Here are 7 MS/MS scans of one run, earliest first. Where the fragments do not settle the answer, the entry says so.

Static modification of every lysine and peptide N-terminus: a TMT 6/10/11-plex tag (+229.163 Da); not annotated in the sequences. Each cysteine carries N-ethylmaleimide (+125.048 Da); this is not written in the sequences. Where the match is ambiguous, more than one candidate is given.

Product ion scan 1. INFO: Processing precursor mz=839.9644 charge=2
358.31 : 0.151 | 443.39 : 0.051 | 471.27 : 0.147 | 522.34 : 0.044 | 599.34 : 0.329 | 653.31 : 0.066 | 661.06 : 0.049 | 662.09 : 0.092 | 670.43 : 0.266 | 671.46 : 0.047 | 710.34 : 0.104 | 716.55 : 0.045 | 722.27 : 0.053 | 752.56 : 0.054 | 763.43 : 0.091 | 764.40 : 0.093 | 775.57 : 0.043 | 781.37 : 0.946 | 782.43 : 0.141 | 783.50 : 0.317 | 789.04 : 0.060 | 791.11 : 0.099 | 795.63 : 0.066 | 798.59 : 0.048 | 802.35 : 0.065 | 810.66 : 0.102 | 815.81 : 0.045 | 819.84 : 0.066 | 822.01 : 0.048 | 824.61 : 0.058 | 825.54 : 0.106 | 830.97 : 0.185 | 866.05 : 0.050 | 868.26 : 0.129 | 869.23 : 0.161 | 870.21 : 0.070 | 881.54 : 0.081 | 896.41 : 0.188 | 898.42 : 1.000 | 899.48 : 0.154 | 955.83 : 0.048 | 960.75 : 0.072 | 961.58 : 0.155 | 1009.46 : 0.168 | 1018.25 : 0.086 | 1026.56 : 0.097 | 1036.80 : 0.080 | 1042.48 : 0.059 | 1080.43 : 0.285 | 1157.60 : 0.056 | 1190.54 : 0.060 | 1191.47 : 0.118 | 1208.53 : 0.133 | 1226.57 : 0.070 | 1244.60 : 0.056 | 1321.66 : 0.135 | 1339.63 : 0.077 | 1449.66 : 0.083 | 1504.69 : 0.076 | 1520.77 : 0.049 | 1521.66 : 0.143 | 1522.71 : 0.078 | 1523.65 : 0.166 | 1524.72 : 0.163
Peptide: GALQAIDQMSLFR (99%)
Precursor mass error: +4.0 ppm | Residues whose order the peaks leave open: G1-A2, L11-F12
Interpreted peaks:
898.42,b7
781.37,y6
599.34,b4
783.50,b6
1080.43,y9
670.43,b5
896.41,y7
830.97,p-H2O++
1009.46,y8
899.48,b7 isotope
358.31,b2
471.27,b3
782.43,y6 isotope
1321.66,y11
1208.53,y10
1191.47,y10-NH3
1026.56,b8
764.40,y6-NH3
763.43,y6-H2O
881.54,b7-NH3
1339.63,b11-H2O
1504.69,b12
1226.57,b10-H2O
1190.54,y10-H2O
1244.60,b10
1157.60,b9
443.39,a3
671.46,b5 isotope
522.34,y4

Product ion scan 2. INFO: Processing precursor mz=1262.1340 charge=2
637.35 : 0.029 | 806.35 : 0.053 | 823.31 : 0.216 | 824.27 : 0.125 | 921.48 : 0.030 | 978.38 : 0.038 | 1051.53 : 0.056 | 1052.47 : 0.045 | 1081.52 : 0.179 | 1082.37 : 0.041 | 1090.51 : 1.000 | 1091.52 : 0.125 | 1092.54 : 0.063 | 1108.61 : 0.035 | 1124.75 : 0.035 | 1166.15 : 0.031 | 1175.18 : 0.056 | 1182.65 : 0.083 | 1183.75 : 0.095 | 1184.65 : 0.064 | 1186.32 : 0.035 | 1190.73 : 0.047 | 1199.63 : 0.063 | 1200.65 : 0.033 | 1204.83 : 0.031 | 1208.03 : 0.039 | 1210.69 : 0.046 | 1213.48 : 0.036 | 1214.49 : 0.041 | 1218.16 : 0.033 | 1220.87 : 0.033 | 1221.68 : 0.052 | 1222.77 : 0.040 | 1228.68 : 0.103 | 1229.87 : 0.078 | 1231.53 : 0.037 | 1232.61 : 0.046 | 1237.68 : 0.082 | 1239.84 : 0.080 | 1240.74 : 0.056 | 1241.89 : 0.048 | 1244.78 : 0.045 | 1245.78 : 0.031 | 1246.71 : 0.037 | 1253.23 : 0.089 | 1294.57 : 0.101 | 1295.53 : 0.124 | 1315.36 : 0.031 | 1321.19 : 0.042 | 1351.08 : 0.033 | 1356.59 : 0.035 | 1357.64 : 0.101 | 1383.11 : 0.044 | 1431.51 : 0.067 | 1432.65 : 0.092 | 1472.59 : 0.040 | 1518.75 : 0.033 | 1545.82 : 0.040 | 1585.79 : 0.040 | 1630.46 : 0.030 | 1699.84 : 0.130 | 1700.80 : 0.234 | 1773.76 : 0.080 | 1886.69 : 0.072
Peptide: NPPVLCLHGWLDNANSFDR with an M+1 precursor (65%); or NPPVLCLHGWLDNAN(+0.98)SFDR (15%); or NPPVLCLHGWLDN(+0.98)ANSFDR (5%)
Either deamidation, or the instrument picked a heavier isotope.
Interpreted peaks (best match):
1090.51,y18++
823.31,y7
1699.84,b12
824.27,y7 isotope
1228.68,b8
1294.57,y11
1237.68,y10
1229.87,b8 isotope
1431.51,y12
1051.53,y9
806.35,y7-NH3
1210.69,b8-H2O
1052.47,y9 isotope
978.38,b6
921.48,y8-NH3
637.35,b4

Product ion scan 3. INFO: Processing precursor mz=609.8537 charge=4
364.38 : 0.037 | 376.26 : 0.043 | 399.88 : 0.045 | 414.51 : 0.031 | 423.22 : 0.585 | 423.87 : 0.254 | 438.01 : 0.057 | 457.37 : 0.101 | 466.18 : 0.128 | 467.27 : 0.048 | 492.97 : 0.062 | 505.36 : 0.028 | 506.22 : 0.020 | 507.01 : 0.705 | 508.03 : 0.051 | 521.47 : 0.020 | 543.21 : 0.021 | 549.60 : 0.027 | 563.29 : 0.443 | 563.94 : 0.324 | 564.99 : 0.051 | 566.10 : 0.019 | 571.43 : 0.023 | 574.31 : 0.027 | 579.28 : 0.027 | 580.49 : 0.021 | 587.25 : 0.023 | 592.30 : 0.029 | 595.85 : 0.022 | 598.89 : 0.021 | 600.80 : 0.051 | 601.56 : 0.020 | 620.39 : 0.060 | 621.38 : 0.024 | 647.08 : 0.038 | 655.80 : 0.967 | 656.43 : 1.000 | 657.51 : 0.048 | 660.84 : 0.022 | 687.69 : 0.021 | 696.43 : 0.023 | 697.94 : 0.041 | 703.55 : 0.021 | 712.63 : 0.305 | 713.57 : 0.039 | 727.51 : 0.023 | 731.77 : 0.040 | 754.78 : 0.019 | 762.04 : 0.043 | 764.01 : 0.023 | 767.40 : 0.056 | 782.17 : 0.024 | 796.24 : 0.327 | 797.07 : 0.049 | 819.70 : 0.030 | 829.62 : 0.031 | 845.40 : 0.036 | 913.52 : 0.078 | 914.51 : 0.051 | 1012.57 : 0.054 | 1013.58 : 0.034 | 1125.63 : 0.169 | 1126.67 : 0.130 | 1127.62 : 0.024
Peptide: TVLIAADVLPDGPVPQDEK with an M+1 precursor (99%)
Residues whose order the peaks leave open: T1-I4, A6-D7, P10-G12, P13-V14, P15-Q16
Interpreted peaks:
656.43,b4
655.80,y10++
507.01,b8++
423.22,y5++
563.29,b9++
796.24,b14++
712.63,y11++
1125.63,b9
1126.67,b9 isotope
457.37,b7++
913.52,b7
620.39,y3
1012.57,b8
914.51,b7 isotope
657.51,b4 isotope
762.04,y12++
376.26,y1
697.94,b12++
845.40,y5
1013.58,b8 isotope
505.36,y2
621.38,y3 isotope
727.51,b5

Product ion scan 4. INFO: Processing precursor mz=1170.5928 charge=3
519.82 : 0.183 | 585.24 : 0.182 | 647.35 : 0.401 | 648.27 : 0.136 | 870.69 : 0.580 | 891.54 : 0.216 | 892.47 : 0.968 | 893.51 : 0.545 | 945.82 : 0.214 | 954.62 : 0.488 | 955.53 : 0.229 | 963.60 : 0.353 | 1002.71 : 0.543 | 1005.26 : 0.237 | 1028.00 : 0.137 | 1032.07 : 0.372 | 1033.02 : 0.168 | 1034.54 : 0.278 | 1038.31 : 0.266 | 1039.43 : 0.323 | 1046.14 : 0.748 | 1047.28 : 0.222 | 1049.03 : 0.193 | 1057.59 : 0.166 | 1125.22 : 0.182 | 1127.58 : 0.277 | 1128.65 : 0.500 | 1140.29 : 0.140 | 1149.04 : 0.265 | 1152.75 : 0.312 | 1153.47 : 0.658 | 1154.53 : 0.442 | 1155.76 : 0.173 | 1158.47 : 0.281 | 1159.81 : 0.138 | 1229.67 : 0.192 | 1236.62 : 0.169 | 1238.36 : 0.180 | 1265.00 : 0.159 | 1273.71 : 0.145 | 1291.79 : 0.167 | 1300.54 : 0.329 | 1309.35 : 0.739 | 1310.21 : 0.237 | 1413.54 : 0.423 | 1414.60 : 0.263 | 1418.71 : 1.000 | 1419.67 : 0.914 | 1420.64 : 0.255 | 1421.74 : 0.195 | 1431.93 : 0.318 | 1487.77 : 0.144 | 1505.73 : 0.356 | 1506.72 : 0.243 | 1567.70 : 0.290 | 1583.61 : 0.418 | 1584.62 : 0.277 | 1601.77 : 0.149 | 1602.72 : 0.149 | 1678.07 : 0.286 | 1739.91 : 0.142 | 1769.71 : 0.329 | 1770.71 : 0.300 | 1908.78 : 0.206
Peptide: SNSEPFFMMISTPAPHSPWTAAPQYQK with an M+1 precursor (99%)
Residues whose order the peaks leave open: S1-E4, P5-F6, P13-A14, P15-H16, P18-T20, P23-Q26
Interpreted peaks:
1418.71,y10
892.47,y5
1419.67,y10 isotope
1046.14,b17++
1309.35,b22++
870.69,y13++
893.51,y5 isotope
1002.71,b16++
954.62,y15++
1413.54,b10
647.35,b4
1505.73,y11
963.60,y6
1300.54,b9
1769.71,b14
1431.93,y23++
1770.71,b14 isotope
1567.70,b26++
1034.54,y7
1414.60,b10 isotope
1506.72,y11 isotope
1005.26,y16++
891.54,b6
1049.03,y17++
519.82,b7++
585.24,b8++
1238.36,b20++
1236.62,y20++
1265.00,b21-NH3++ or b21-H2O++
1602.72,b12 isotope
1601.77,b12
1273.71,b21++
1739.91,y13
648.27,b4 isotope

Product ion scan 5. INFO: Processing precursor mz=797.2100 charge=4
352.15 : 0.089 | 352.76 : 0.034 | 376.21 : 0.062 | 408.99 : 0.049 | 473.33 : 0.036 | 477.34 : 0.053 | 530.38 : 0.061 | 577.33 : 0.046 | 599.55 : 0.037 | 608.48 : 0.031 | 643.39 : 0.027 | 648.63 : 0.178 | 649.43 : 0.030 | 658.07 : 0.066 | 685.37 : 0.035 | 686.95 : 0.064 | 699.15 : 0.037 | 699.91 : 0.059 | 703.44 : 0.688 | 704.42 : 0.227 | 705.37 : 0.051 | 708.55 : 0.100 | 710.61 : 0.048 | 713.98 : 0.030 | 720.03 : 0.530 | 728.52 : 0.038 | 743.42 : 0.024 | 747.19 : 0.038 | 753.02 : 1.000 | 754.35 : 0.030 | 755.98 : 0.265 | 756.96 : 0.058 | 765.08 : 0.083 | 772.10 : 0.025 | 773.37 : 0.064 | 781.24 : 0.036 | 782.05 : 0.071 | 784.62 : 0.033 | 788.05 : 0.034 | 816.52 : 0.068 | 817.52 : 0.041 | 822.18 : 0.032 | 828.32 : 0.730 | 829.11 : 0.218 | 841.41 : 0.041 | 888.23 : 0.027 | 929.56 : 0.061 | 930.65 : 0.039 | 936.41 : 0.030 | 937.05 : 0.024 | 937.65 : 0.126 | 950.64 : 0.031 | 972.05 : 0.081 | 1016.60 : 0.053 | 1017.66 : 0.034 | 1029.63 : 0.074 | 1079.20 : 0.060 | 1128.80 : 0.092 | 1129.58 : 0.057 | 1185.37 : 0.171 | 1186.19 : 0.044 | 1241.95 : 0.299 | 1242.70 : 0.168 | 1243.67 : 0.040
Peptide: DMSPLPESEVTLGKDVVILPETK with an M+1 precursor (99%)
Residues whose order the peaks leave open: D1-L5, P6-T11, G13-K14, P20-E21
Interpreted peaks:
703.44,y4
1241.95,b19++
755.98,b12-H2O++
704.42,y4 isotope
1185.37,b18++
1242.70,y9
708.55,b11++
1128.80,b17++
352.15,y4++
765.08,b12++
972.05,b14++
1029.63,b15++
816.52,y5
773.37,b5
376.21,y1
929.56,y6
1079.20,b16++
477.34,y2
817.52,y5 isotope
1243.67,y9 isotope
930.65,y6 isotope
685.37,y4-H2O

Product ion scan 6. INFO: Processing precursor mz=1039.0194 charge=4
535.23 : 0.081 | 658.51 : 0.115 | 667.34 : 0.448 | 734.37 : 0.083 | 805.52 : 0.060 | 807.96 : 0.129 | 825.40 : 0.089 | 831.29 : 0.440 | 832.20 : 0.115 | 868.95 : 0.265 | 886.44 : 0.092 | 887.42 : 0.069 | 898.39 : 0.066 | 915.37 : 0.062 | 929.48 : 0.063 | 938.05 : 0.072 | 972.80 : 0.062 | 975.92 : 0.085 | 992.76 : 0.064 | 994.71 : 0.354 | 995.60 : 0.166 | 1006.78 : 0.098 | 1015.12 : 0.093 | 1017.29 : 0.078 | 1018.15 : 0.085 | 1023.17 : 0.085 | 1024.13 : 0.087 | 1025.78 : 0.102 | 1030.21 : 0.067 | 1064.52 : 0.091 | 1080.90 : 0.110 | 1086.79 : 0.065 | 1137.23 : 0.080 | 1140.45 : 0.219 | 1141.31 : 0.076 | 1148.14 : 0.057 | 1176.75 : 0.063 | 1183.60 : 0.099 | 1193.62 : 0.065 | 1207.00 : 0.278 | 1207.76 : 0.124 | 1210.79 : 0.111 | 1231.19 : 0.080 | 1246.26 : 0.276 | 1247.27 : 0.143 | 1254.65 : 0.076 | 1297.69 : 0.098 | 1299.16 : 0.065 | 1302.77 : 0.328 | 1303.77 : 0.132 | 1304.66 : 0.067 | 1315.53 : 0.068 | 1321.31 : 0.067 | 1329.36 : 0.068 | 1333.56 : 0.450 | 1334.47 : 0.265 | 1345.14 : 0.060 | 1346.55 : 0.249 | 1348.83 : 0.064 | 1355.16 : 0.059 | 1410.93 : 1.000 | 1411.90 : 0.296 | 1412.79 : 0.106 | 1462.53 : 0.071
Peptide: QQWITPFTNGDKIGCFALSEPGN(+0.98)GSDAGAASTTAR (85%); or other (15%)
Precursor mass error: +5.3 ppm | Residues whose order the peaks leave open: Q1-T5, P6-K12, P21-N23, G24-D26, G28-A30, S31-R35
Interpreted peaks:
1410.93,b20++
1333.56,y15
667.34,y15++
994.71,b13++
1302.77,b18++
1246.26,b17++
1334.47,y15 isotope
1346.55,b19++
1140.45,y23++
1210.79,b16++
886.44,b5
1064.52,y12
1023.17,b14++
734.37,y8
535.23,y5
1137.23,b15++
938.05,b12++
1462.53,y16
1315.53,y15-H2O
805.52,y9

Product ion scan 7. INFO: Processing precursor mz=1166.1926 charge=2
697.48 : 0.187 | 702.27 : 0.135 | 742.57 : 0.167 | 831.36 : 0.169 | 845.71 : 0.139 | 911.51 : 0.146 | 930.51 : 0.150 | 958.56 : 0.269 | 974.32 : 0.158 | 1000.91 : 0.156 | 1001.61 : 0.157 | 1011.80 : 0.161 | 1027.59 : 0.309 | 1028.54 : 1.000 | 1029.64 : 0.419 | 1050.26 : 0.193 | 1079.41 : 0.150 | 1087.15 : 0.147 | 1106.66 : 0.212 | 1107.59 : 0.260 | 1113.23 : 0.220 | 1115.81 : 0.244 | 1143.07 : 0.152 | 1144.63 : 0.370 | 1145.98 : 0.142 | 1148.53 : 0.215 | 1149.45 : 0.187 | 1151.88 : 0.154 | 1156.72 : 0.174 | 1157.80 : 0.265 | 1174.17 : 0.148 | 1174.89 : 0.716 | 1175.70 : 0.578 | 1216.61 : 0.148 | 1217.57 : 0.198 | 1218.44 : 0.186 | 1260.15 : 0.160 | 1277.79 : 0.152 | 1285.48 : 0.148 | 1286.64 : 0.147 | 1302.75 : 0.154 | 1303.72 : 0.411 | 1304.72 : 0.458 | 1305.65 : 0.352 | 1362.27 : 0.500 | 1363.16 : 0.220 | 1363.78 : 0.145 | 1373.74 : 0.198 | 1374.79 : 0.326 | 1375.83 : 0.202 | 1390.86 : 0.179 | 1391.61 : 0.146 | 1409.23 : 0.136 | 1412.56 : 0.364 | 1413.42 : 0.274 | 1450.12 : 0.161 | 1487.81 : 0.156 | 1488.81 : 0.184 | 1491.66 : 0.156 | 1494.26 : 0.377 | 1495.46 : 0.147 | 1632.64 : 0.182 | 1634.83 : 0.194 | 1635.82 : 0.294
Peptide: TPLGVFLAQFPVAQQQK with an M+1 precursor (98%)
Residues whose order the peaks leave open: T1-V5, F6-L7, A13-K17
Interpreted peaks:
1028.54,b8
1174.89,y8
1175.70,y8 isotope
1029.64,b8 isotope
1303.72,b10
1027.59,y7
1373.74,y10
697.48,b5
831.36,y5
1302.75,y9
930.51,y6

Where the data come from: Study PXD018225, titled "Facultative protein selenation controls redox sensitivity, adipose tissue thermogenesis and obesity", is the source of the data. Organism(s): Mus musculus. Protease: trypsin. MS/MS on LTQ Orbitrap Velos, fragmentation by CID. Fragment m/z values are accurate only to about 0.5.